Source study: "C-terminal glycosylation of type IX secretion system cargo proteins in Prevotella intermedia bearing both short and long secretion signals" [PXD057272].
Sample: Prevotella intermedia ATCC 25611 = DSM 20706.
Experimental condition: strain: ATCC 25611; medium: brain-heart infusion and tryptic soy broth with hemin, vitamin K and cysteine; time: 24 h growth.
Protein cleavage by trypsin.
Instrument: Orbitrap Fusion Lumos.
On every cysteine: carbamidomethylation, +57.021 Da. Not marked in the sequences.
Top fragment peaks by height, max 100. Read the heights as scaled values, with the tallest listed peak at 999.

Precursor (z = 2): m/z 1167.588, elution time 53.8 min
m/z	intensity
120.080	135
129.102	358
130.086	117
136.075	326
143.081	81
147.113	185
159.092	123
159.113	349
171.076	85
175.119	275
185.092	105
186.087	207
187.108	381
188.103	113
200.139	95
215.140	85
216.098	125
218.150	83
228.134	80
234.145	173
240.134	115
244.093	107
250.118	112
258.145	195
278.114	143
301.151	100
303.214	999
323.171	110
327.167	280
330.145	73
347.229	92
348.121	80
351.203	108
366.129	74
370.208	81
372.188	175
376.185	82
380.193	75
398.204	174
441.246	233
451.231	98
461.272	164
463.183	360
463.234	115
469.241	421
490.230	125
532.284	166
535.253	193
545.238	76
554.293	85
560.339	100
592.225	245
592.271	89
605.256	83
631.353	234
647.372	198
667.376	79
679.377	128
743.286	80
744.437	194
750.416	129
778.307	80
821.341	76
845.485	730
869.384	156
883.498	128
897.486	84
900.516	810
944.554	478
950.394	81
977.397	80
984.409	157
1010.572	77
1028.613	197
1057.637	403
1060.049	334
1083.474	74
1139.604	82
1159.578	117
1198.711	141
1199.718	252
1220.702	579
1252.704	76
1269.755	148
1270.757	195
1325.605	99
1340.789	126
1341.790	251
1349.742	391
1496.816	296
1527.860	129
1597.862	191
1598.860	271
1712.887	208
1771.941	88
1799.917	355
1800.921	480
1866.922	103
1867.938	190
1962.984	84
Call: SVANYSDTFEYLVTLVNDKR
Probability: 99%
Modifications: none
Chemical formula: C104H160N26O35
Share of listed intensity explained: 44%
Measured neutral mass: 2333.161 Da
Fragment annotation: 303.214 is y2 | 845.485 is y7 | 1220.702 is y10 | 1800.921 is y15 iso1 | 944.554 is y8 | 1057.637 is y9 | 1349.742 is y11 | 187.108 is b2 | 1799.917 is y15 | 159.113 is a2 | 136.075 is Imm-Y | 1496.816 is y12 | 175.119 is y1 | 1598.860 is y13 iso1 | 631.353 is y5 | 1712.887 is y14 | 258.145 is b3 | 744.437 is y6 | 535.253 is b5 | 1597.862 is y13 | 372.188 is b4 | 532.284 is y4 | 120.080 is Imm-F | 240.134 is b3-H2O | 1962.984 is y16 | 605.256 is b6-NH3 | 348.121 is YSD-H2O internal | 366.129 is YSD internal